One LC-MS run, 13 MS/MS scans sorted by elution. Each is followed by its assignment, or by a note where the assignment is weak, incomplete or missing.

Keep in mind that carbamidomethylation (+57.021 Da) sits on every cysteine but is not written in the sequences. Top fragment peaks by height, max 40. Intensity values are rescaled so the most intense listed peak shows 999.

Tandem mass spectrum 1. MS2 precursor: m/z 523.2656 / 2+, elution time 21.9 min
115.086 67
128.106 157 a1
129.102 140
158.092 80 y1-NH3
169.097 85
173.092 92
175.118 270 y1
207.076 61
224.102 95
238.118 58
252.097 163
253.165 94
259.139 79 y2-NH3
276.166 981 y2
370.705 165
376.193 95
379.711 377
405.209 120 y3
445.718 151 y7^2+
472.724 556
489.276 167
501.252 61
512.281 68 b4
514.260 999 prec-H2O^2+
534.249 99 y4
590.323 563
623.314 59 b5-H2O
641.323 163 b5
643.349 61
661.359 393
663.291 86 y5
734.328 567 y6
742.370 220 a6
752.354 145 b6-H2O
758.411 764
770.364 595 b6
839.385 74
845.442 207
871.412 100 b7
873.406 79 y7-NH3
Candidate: [+42.0106]-LRAEEETR, high
Modified residues: acetylation on the N-terminus
Calculated mass: 1044.5200 Da
Species: Flavobacterium johnsoniae
Residues the ladder does not order: none

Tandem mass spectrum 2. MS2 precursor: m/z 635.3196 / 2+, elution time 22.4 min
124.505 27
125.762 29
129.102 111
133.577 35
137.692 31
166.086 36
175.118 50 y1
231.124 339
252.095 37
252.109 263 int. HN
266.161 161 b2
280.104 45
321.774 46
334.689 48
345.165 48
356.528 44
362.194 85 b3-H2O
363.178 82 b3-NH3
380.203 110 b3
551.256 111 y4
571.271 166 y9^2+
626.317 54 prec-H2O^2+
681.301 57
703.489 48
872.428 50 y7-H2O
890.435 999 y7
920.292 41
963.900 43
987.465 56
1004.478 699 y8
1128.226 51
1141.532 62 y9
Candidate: KHNPIEGTW[+31.9898]R, high
Modified residues: dioxidation on W9
Calculated mass: 1268.6262 Da
Species: Flavobacterium johnsoniae
Residues the ladder does not order: P4-E6, G7-W9

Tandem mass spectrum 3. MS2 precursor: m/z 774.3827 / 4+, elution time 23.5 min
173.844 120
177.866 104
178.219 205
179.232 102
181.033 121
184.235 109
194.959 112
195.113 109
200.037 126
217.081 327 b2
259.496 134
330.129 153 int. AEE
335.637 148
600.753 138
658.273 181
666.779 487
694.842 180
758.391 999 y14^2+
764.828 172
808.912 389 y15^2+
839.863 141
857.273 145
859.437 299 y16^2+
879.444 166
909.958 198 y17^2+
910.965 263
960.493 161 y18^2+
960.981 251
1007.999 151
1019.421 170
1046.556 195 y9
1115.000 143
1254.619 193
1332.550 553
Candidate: TDATAKPASTTETTTTPAETAASKAEERQK via the M+1 peak, low

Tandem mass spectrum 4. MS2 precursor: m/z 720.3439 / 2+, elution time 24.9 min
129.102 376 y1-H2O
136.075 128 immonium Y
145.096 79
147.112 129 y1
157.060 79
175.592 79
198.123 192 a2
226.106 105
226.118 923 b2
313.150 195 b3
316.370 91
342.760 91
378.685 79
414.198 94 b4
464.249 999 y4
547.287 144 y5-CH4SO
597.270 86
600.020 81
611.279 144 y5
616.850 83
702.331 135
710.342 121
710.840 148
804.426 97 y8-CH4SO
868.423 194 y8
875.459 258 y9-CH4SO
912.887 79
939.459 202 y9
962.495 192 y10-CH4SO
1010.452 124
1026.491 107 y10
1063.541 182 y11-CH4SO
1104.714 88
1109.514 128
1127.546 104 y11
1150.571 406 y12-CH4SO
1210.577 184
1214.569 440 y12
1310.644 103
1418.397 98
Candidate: PQSTSAGSIM[+15.9949]PGYK, very high
Modified residues: oxidation on M10
Calculated mass: 1438.6762 Da
Species: Flavobacterium johnsoniae
Residues the ladder does not order: P1-Q2, G7-I9, P11-Y13

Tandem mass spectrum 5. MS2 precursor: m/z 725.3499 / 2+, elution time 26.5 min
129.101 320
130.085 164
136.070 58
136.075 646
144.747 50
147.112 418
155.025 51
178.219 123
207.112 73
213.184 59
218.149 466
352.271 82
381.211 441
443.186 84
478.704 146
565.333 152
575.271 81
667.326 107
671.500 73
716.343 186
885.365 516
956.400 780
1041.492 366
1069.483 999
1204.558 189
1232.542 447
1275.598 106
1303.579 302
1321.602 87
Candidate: not identified

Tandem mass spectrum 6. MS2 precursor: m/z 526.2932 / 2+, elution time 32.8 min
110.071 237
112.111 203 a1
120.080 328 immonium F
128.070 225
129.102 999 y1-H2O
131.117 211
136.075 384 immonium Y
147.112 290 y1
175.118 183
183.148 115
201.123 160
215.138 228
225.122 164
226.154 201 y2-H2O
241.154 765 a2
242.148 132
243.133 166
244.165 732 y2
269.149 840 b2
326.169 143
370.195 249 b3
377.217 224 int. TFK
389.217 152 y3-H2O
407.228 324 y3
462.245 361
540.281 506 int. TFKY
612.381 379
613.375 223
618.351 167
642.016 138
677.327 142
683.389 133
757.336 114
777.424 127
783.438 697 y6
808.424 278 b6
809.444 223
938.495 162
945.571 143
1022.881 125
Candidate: [+26.0157]-IETFKYPK, low

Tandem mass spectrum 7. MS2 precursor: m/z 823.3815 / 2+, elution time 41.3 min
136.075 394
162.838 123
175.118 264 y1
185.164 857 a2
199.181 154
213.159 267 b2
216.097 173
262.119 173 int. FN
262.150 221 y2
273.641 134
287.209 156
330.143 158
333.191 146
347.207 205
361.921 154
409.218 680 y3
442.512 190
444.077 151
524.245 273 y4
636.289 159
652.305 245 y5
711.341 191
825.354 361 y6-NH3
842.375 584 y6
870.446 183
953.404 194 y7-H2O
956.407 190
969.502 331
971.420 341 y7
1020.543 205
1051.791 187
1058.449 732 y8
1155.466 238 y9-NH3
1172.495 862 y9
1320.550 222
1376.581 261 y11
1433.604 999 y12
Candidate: VLGGFNSEW[+3.9949]QDFSR, high
Modified residues: oxidation to kynurenine on W9
Calculated mass: 1644.7532 Da
Species: Flavobacterium johnsoniae
Residues the ladder does not order: V1-L2, G4-F5

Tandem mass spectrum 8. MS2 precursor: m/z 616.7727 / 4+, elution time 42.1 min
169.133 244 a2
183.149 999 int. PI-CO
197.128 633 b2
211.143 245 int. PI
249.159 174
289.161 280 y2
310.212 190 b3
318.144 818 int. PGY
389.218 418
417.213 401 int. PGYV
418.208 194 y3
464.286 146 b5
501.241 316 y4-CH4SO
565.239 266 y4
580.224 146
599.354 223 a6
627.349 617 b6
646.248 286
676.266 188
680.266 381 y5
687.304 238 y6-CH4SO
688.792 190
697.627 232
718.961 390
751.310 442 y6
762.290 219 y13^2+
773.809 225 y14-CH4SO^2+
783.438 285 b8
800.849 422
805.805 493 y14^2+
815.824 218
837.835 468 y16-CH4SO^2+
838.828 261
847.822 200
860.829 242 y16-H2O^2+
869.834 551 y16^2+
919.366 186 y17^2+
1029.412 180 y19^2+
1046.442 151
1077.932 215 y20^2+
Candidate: VPIPGYVGASGDTYANLADM[+15.9949]ENR and a calcium ion in place of two protons (+37.947 Da), position not fixed by the fragments, high
Species: Flavobacterium johnsoniae

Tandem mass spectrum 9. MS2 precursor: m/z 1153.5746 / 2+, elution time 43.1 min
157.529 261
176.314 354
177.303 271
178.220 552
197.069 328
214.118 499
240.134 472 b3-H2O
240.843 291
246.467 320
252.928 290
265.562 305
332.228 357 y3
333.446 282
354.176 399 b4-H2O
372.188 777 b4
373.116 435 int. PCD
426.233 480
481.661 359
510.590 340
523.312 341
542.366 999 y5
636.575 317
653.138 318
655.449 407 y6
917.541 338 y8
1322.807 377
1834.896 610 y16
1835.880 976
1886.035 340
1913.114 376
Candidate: GTVNVPCDLTSEDFDLPLKGK via the M+1 peak, high
Modified residues: only the fixed ones
Calculated mass: 2304.1308 Da
Species: Flavobacterium johnsoniae
Residues the ladder does not order: G1-N4, P6-D13, F14-D15, P17-L18, K19-K21

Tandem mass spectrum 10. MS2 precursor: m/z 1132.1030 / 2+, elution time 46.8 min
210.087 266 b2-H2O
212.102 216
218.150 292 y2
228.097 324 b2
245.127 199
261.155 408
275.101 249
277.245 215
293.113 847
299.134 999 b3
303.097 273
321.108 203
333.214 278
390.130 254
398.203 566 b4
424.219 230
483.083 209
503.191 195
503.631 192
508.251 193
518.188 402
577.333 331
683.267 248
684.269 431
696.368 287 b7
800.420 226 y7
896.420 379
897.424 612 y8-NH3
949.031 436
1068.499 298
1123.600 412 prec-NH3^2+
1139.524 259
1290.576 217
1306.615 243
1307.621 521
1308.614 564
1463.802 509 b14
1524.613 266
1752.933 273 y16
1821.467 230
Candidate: [+42.0106]-ANAVLNALVERGVNPENLEAK, low

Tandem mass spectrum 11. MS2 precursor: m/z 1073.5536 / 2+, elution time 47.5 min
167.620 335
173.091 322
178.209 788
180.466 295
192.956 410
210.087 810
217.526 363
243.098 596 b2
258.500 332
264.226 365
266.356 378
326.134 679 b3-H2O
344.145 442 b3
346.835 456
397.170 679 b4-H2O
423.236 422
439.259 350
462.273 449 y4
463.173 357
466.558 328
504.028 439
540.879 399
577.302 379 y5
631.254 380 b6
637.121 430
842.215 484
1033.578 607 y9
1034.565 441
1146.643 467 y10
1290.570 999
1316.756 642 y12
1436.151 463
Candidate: [+42.0106]-AETATDAQGLLSQKLDAMLK, low

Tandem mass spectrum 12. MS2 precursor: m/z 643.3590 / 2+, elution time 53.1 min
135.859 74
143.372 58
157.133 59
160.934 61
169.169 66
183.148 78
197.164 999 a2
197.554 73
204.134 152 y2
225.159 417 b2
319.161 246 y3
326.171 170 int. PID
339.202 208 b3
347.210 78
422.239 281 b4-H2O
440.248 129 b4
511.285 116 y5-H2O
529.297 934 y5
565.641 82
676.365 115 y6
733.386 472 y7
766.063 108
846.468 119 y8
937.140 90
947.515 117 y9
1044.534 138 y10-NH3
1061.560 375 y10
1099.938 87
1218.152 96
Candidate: [+26.0157]-VVNTLGFPIDGK, moderate

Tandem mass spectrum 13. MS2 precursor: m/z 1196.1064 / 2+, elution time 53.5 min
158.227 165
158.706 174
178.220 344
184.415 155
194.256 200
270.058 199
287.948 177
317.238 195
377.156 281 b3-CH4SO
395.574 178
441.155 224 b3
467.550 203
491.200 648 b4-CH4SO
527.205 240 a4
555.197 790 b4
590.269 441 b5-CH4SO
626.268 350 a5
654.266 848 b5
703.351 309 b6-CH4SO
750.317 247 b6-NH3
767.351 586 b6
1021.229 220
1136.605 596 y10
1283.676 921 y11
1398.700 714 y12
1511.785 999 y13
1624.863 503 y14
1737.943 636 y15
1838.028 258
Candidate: [+27.9949]-M[+15.9949]QHNVLILDFGSQYTQLIAR, very low

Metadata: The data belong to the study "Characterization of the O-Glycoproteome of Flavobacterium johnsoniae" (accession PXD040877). In terms of species, the sample is from Flavobacterium johnsoniae UW101. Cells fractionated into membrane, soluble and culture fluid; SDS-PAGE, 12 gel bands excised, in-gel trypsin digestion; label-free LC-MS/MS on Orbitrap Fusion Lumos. The sample: strain: UW101; extract: SDS-PAGE gel bands, trypsin digest. Digestion: trypsin. The spectra were recorded on Orbitrap Fusion Lumos.